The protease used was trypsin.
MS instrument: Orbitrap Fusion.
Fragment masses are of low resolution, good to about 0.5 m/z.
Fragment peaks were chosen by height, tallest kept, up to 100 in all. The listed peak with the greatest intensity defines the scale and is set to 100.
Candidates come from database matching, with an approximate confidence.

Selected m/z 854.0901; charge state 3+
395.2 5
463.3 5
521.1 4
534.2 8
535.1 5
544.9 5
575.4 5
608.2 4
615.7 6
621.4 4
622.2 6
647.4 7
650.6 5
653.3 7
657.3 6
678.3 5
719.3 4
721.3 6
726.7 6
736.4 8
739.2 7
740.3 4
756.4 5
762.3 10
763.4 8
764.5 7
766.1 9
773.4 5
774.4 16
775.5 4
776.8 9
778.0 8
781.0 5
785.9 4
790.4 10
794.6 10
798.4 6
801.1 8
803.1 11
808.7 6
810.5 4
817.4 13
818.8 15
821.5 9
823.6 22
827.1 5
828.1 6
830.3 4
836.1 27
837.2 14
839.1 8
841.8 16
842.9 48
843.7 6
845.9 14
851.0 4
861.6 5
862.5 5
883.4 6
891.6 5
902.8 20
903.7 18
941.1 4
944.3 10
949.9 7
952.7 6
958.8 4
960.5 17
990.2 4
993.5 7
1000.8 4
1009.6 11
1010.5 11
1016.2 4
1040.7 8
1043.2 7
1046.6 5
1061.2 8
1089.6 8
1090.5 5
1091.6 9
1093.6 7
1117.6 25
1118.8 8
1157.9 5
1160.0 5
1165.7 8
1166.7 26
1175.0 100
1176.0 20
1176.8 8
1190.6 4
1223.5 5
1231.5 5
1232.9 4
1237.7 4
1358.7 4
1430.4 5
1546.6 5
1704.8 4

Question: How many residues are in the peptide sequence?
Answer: It has 23 residues.

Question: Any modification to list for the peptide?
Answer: No, there is none to report.

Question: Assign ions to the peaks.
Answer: 1175.0 -> y21++, 902.8 -> y16++, 960.5 -> y9, 841.8 -> b15-H2O++ or b15-NH3++, 803.1 -> y14++, 1009.6 -> y18++, 762.3 -> y7, 821.5 -> y22+++, 1089.6 -> y10, 534.2 -> y5, 801.1 -> b14++, 736.4 -> b13++, 647.4 -> y6, 1093.6 -> b10, 657.3 -> b6, 861.6 -> y8, 1090.5 -> y10 iso1, 463.3 -> y4, 756.4 -> b7, 1190.6 -> y11

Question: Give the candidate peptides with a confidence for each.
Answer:
1. VLDNTNVTVHYNTEVVDIASNDK - very high

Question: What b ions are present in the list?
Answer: b6, b7, b10, b13 and b14.

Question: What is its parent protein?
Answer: Thioredoxin reductase (KP509_06G030200, A0A8T2UR78), residues 306 to 328.

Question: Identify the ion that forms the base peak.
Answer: The ion at m/z 1175.0 is y21++, corresponding to the last 21 residues (DNTNVTVHYNTEVVDIASNDK), charge 2+.